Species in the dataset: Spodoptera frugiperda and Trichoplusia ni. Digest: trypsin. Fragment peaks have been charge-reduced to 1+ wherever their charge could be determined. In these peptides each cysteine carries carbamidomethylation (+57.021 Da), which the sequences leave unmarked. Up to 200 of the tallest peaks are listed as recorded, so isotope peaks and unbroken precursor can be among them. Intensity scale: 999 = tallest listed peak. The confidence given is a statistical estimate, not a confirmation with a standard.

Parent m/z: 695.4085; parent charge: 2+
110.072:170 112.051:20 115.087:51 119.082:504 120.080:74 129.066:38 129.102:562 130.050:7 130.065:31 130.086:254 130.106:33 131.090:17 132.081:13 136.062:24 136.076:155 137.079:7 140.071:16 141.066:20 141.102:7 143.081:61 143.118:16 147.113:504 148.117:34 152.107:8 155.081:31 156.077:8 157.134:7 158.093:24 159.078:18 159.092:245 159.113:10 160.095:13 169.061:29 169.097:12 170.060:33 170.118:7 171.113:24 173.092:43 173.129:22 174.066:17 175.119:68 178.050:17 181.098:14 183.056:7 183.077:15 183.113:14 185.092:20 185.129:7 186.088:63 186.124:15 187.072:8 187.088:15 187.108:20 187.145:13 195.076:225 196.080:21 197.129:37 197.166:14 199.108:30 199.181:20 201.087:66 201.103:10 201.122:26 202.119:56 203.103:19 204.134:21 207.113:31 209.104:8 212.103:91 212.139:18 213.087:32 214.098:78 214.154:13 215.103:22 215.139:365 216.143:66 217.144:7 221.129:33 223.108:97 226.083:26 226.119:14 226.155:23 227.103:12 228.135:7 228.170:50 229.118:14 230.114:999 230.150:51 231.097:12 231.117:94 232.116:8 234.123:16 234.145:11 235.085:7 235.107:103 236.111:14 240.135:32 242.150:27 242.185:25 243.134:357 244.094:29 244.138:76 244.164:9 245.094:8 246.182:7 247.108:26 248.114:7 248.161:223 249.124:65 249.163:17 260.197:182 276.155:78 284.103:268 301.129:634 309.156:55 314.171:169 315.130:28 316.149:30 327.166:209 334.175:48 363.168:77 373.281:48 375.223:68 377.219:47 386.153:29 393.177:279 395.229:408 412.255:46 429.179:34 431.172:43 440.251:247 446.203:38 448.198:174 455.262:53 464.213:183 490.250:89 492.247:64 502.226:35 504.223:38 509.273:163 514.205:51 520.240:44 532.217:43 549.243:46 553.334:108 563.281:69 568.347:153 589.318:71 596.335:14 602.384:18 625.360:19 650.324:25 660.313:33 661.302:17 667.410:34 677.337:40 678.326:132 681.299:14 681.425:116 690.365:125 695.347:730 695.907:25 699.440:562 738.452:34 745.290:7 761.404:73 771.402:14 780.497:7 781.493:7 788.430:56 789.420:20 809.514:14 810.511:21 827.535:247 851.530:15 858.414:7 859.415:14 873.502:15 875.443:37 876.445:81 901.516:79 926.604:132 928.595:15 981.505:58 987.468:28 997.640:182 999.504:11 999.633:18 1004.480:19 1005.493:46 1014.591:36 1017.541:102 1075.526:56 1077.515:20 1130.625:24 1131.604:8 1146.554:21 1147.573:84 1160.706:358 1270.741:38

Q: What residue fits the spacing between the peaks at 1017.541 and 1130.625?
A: The spacing of 113.084 matches leucine or isoleucine (L/I), whose residue mass is 113.084.

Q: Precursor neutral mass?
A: Neutral mass = 2 × (m/z − 1.00728) = 1388.802 Da.

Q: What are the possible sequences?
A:
#1 TQYAVKPTQIIK (99%)

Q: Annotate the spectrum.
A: {"147.113": "y1 +K", "260.197": "y2 +I", "373.281": "y3 +I", "602.384": "y5 +TQ", "699.440": "y6 +P", "827.535": "y7 +K", "926.604": "y8 +V", "997.640": "y9 +A", "1160.706": "y10 +Y", "230.114": "b2 +TQ", "393.177": "b3 +Y", "464.213": "b4 +A", "563.281": "b5 +V", "788.430": "b7 +KP", "1017.541": "b9 +TQ", "509.273": "b9^2", "1130.625": "b10 +I", "129.102": "y1-18", "130.086": "y1-17", "242.185": "y2-18", "681.425": "y6-18", "810.511": "y7-17", "1270.741": "y11-18", "212.103": "b2-18", "213.087": "b2-17", "446.203": "b4-18", "771.402": "b7-17", "202.119": "a2", "309.156": "int(PTQ-18)", "327.166": "int(PTQ)", "334.175": "int(YAV)", "363.168": "int(QYA)", "440.251": "int(PTQI)", "455.262": "int(KPTQ)", "553.334": "int(PTQII)", "136.076": "Y immonium", "131.090": "y1-17 13C", "137.079": "Y immonium 13C", "148.117": "y1 13C", "231.117": "b2 13C"}

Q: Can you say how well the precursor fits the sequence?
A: Theory gives m/z 695.4087; the error is then -0.2 ppm.

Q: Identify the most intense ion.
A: m/z 230.114 is b2: the first 2 residues (TQ), charge 1+.

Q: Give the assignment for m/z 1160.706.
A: m/z 1160.706 corresponds to y10, i.e. the last 10 residues (YAVKPTQIIK), charge 1+.